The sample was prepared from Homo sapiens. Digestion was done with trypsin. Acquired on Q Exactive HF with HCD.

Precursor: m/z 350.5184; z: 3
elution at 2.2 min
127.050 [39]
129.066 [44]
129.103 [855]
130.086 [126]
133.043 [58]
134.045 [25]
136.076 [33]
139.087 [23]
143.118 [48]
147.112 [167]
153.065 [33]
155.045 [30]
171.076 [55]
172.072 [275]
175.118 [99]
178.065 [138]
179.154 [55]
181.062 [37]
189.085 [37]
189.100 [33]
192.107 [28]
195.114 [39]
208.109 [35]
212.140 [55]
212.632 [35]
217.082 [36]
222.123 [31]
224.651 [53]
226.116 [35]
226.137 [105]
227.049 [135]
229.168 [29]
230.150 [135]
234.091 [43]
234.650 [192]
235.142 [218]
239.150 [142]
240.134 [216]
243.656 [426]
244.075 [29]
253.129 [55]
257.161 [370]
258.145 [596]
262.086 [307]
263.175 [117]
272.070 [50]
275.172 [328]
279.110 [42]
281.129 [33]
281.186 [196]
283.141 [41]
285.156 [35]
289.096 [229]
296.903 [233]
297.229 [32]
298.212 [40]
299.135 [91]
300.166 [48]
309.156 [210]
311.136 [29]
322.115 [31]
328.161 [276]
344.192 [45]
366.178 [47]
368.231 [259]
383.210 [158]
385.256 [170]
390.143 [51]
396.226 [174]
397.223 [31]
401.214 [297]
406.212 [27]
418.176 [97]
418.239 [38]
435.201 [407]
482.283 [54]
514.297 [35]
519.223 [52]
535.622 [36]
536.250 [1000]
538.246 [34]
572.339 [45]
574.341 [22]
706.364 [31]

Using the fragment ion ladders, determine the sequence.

Precursor at m/z 350.5184 and 3+, hence neutral mass 1048.533 Da.

y ions in order from the C-terminus, measured from water plus a proton (19.018):
y1 147.112: +128.094 = K
y2 275.172: +128.060 = Q
y3 435.201: +160.029 = C(+57.02)
y4 536.250: +101.049 = T
End of the y ladder to MH+: 513.29 = a stretch of undetermined residues

The b ladder begins at 1.007 (a proton) and is read from the N-terminus:
b2 230.150: +229.143 = a gap that fits K + T (order open)
b3 344.192: +114.042 = N
b4 401.214: +57.022 = G
b5 514.297: +113.083 = L/I

Reading, N- to C-terminus: <229.143>NGLTC[+57.0215]QK (unresolved stretches are given as masses). Mass does not tell L from I, so L stands for either.

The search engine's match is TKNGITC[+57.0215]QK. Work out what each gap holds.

229.143: TK, 229.143 by calculation
Its calculated mass is 1048.534 Da, and the precursor gives 1048.533.

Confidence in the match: confident
Matched peaks:
536.250: y4
129.103: y1-H2O
258.145: y2-NH3
435.201: y3
257.161: y2-H2O
275.172: y2
401.214: b4
147.112: y1
230.150: b2
130.086: y1-NH3
418.176: y3-NH3
133.043: imm. C(cam)
212.140: b2-H2O
519.223: y4-NH3
390.143: internal-TC[+57.0215]Q
300.166: internal-KNG
344.192: b3
285.156: internal-NGI
514.297: b5
192.107: b4-H2O++